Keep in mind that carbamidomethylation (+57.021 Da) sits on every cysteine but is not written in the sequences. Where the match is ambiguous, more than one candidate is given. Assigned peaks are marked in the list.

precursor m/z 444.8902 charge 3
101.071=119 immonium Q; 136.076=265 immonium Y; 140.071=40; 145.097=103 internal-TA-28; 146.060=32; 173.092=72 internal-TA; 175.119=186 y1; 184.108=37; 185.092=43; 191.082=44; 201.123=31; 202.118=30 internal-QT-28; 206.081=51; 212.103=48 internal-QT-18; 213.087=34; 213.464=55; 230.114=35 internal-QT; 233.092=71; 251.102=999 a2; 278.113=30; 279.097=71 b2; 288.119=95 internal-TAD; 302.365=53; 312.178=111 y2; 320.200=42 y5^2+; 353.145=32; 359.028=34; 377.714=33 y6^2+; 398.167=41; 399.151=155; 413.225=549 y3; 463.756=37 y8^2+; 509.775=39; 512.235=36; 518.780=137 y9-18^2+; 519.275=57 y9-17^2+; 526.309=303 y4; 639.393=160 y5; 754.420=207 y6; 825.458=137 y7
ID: DYQTADLITHR
Confidence: confident
Modifications: none
Molecular formula: C57H89N17O20
Bonds covered: 9 of 10
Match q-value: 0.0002
Observed mass: 1331.649 Da
Cleavage: one end was not made by the enzyme
Stretches of unproven order: D1-Y2

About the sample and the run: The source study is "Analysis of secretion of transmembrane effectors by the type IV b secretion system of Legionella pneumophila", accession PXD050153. Origin (species): Legionella pneumophila. Cleavage enzyme: trypsin. Precursors were fragmented using HCD; instrument: Q Exactive.